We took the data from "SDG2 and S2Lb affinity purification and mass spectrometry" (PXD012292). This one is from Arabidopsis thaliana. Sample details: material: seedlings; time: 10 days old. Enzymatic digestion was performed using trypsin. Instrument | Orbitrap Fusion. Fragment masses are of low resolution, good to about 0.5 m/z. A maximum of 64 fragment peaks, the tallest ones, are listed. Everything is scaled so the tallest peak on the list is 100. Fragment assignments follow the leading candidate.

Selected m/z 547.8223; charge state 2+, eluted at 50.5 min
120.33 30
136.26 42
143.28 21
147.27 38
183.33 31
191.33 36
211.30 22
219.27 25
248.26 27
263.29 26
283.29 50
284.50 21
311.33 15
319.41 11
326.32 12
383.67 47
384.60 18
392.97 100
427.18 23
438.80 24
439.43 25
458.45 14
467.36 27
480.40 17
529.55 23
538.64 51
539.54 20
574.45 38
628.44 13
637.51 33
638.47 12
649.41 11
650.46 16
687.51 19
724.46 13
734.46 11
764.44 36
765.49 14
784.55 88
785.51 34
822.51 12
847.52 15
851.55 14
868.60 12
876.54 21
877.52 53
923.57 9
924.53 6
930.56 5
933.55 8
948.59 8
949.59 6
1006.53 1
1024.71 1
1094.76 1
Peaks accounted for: none made
Putative peptide: no peptide assigned